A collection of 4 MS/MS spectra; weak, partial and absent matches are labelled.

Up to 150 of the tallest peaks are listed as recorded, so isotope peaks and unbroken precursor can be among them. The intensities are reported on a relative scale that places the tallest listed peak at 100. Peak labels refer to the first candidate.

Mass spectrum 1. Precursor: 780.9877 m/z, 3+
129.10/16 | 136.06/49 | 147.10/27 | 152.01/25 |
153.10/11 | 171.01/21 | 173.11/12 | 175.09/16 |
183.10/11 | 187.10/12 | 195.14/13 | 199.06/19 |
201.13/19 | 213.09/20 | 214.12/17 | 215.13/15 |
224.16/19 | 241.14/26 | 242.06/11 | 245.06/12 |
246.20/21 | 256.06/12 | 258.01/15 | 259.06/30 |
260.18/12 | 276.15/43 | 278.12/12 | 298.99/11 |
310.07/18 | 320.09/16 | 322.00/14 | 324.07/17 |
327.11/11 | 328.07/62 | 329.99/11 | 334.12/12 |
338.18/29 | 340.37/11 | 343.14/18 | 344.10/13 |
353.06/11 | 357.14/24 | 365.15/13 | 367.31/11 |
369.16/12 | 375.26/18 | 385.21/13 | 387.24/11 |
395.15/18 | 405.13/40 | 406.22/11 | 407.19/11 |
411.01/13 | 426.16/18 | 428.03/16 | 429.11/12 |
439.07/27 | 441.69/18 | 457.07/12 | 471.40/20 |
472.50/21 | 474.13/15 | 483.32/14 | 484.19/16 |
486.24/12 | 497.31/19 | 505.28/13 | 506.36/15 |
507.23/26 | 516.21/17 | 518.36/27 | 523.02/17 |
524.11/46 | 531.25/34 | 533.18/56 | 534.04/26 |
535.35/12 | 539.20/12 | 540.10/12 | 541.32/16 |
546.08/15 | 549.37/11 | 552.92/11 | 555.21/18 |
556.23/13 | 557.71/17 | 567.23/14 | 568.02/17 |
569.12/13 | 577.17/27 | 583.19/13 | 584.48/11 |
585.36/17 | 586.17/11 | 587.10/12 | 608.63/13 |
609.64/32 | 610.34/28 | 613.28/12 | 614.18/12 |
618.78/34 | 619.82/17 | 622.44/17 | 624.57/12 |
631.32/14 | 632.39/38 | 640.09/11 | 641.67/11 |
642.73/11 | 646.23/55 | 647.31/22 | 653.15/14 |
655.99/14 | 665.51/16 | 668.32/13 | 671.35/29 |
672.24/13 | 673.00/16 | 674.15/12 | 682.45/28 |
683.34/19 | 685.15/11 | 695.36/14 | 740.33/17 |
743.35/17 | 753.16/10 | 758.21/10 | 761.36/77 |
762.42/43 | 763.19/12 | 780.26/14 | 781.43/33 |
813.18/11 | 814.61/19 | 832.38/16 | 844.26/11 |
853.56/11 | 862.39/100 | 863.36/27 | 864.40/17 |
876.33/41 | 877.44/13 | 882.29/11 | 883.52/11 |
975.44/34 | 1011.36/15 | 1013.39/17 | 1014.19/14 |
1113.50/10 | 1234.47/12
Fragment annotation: no ion series assigned
Sequence: no reliable match

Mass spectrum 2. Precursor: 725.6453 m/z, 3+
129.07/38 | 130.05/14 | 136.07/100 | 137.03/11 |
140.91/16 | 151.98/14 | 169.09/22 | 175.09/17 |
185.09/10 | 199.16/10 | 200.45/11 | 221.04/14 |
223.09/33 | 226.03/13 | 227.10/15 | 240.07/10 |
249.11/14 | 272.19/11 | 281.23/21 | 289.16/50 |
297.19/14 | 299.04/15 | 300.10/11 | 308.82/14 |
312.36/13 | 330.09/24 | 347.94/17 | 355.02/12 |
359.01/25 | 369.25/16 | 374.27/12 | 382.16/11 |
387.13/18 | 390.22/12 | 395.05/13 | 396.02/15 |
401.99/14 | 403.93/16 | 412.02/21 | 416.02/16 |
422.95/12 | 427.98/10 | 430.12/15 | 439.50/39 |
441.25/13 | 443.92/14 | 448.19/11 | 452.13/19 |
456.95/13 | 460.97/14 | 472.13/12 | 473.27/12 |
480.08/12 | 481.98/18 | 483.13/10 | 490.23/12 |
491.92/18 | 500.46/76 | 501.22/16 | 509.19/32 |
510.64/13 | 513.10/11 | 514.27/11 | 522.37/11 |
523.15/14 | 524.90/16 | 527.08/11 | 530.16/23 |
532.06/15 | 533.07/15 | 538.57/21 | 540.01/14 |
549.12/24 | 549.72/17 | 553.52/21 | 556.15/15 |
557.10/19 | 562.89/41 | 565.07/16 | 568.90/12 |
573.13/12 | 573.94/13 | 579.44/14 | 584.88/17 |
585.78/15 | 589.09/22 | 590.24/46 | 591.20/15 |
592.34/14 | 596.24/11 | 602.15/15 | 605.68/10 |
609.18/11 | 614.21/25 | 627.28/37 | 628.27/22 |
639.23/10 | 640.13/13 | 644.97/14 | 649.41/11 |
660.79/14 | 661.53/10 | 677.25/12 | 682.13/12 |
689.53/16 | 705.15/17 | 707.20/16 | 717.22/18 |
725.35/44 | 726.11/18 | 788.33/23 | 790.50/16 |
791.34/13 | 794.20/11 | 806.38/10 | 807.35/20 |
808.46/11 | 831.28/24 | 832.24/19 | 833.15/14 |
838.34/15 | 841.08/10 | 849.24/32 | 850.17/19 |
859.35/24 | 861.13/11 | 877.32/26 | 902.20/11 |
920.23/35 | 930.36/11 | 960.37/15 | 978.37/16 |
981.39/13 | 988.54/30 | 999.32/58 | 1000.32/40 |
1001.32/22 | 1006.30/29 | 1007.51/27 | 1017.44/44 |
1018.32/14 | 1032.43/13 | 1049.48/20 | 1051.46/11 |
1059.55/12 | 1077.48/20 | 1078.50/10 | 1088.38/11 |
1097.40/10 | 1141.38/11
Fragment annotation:
175.09  y1
289.16  y3
590.24  y6
849.24  y9
920.23  y10
1017.44  y11
509.19  y11++
1088.38  y12
644.97  y14++
579.44  b11++
831.28  y9-H2O
1059.55  b11-H3PO4
591.20  y6 isotope
850.17  y9 isotope
1018.32  y11 isotope
Sequence: ES[+79.9663]PRPPAAAEAPAGSDGEDGGR picked at isotope +1 (prob. 99%)
Elemental formula: C84H133N28O38P | Matched intensity: 14% | Taxon: Mus musculus

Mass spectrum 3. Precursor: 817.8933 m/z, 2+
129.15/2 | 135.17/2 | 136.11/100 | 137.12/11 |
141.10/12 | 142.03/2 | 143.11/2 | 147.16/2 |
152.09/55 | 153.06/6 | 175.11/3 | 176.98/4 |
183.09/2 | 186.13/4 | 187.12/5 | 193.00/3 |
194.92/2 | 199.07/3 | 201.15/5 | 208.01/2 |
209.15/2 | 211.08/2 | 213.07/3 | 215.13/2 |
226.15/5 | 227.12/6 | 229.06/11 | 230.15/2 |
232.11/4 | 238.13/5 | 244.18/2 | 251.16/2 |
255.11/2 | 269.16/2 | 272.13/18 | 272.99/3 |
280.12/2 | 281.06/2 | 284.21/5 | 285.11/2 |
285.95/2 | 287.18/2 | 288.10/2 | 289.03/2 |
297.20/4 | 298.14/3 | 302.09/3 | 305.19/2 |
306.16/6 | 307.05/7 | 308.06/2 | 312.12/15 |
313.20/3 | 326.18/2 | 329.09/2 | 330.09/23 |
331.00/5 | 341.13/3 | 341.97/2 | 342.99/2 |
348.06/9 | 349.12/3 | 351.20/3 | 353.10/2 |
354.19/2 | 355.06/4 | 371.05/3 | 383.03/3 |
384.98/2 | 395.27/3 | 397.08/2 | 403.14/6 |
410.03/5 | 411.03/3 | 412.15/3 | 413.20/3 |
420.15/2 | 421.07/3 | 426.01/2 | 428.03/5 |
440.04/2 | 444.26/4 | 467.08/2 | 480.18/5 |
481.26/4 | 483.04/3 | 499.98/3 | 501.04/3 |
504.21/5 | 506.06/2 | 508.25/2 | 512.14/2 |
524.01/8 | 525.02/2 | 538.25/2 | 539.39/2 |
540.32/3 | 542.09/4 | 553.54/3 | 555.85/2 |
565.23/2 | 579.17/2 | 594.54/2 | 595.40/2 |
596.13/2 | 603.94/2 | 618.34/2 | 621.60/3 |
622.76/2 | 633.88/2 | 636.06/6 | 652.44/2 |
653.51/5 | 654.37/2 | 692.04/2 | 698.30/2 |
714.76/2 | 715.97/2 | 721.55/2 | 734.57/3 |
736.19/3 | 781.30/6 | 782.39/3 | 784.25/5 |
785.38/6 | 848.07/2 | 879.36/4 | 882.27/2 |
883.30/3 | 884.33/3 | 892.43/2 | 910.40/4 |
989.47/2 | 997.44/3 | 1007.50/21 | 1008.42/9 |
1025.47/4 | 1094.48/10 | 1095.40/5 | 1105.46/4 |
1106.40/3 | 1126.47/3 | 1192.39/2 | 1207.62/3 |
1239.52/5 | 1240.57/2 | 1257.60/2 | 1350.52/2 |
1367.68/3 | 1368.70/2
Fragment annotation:
175.11  y1
272.13  y2
879.36  y8
1105.46  y10
229.06  b2
330.09  b3
884.33  b9
997.44  b10
255.11  y2-NH3
341.13  y3-H3PO4
412.15  y4-H3PO4
540.32  y5-H3PO4
781.30  y8-H3PO4
910.40  y9-H3PO4
1007.50  y10-H3PO4
1094.48  y11-H3PO4
1207.62  y12-H3PO4
211.08  b2-H2O
312.12  b3-H2O
201.15  a2
302.09  a3
782.39  y8-H3PO4 isotope
1095.40  y11-H3PO4 isotope
1106.40  y10 isotope
Sequence: VETLSPEGALQAS[+79.9663]PR (prob. 99%)
Elemental formula: C66H112N19O27P | Matched intensity: 23% | Taxon: Mus musculus

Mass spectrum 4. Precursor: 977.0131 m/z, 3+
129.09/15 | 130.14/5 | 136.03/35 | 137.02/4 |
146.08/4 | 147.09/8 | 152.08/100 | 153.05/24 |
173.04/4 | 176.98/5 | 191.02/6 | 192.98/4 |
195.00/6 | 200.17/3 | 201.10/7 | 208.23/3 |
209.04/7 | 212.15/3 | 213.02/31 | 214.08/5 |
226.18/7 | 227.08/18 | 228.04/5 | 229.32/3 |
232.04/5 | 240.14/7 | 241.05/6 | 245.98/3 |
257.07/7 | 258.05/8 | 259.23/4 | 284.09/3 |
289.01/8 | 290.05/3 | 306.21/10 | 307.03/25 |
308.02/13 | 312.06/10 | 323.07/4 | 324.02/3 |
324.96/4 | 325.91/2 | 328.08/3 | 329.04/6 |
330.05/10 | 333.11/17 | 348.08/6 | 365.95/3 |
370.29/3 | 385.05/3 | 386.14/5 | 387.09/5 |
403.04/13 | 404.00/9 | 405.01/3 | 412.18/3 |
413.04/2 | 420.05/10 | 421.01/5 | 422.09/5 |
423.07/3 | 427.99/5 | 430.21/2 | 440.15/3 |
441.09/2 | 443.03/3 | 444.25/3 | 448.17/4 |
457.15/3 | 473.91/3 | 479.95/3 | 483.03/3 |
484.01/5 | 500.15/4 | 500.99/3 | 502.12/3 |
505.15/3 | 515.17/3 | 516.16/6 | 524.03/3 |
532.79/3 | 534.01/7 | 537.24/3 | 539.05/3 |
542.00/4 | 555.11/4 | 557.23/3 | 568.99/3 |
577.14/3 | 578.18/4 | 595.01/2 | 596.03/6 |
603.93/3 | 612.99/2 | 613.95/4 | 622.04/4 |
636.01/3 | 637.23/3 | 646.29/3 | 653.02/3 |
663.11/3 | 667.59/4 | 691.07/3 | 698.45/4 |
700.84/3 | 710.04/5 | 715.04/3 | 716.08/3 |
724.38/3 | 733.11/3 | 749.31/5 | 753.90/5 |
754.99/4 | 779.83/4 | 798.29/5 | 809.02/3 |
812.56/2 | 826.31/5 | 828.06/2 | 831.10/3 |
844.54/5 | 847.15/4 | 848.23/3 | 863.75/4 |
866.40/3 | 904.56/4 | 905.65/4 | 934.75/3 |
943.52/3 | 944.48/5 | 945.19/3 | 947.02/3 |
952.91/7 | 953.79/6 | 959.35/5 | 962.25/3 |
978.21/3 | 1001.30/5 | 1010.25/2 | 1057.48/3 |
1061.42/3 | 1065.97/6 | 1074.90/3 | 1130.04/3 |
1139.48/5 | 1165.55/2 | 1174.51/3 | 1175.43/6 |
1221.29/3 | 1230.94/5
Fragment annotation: no ion series assigned
Sequence: unknown

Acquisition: This one is from Mus musculus. Data acquired on Orbitrap Fusion Lumos. MS2 resolution: low (0.5 m/z tolerance).